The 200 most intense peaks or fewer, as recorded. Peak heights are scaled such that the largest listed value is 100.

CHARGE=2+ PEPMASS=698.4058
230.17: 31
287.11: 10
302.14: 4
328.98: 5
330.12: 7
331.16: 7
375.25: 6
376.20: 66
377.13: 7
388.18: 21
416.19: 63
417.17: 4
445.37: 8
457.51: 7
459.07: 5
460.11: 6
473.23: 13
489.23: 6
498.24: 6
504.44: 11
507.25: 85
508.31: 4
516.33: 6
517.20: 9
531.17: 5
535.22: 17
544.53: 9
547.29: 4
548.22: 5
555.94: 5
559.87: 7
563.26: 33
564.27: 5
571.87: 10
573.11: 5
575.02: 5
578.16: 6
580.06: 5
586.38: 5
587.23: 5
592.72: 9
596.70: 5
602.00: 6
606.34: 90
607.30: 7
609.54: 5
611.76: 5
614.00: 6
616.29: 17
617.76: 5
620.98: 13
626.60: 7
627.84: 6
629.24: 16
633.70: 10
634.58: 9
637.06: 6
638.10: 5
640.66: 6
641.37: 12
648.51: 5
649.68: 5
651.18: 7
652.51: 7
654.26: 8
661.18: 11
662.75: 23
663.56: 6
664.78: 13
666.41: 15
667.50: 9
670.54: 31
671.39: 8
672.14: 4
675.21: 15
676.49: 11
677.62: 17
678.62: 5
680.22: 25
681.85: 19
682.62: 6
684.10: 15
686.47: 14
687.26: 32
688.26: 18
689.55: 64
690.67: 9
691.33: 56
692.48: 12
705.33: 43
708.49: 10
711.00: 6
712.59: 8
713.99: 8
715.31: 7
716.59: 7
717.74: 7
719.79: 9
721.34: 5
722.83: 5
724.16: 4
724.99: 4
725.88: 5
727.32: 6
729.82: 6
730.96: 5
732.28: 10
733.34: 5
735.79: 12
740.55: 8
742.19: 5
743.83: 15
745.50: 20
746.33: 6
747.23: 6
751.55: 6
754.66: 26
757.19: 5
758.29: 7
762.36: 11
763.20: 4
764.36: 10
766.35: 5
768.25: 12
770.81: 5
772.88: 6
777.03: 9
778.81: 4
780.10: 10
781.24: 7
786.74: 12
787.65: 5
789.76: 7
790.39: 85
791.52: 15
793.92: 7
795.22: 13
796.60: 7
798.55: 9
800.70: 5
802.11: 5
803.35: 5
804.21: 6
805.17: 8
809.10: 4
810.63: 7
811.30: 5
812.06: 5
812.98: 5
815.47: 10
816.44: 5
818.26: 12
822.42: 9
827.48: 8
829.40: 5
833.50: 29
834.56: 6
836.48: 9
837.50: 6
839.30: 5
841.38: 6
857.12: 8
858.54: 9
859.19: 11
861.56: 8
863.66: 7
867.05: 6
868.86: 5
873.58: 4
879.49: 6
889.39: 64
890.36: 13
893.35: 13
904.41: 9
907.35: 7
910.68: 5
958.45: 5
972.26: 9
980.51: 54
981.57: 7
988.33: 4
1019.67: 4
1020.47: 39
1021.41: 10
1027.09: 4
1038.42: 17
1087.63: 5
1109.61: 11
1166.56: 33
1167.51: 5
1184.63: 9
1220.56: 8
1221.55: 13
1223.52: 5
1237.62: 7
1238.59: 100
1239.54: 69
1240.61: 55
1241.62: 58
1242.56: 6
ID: (tmt)-GEFQVVMK(tmt), 0.99
Modifications: a TMT 6/10/11-plex tag on the N-terminus and a TMT 6/10/11-plex tag on K8; Chemical formula: C58[13C]8H108N12[15N]2O16S; Monoisotopic mass: 1394.7998 Da; Precursor error: -1.9 ppm; Explained intensity: 35%; Bonds covered: 7 of 7; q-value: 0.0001; Protein: Paladin (PALD1, Q9ULE6); Position in protein: 704-711; Organism: Homo sapiens; Residues whose order the peaks leave open: none
Fragment annotation:
| m/z | ion |
|---|---|
| 376.20 | y1 |
| 507.25 | y2 |
| 606.34 | y3 |
| 705.33 | y4 |
| 833.50 | y5 |
| 980.51 | y6 |
| 1109.61 | y7 |
| 287.11 | b1 |
| 416.19 | b2 |
| 563.26 | b3 |
| 691.33 | b4 |
| 790.39 | b5 |
| 889.39 | b6 |
| 1020.47 | b7 |
| 489.23 | y2-H2O |
| 388.18 | a2 |
| 535.22 | a3 |
| 689.55 | parent-H2O^2+ |
| 377.13 | y1 iso1 |
| 508.31 | y2 iso1 |
| 564.27 | b3 iso1 |
| 607.30 | y3 iso1 |
| 692.48 | b4 iso1 |
| 791.52 | b5 iso1 |
| 834.56 | y5 iso1 |
| 890.36 | b6 iso1 |
| 981.57 | y6 iso1 |
| 1021.41 | b7 iso1 |

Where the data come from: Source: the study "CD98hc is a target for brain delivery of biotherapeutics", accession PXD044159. Species of origin: Homo sapiens. The protease used was trypsin. The mass spectrometer used was Orbitrap Fusion, with CID as the fragmentation method. Low-resolution MS/MS; allow 0.5 m/z on fragment masses.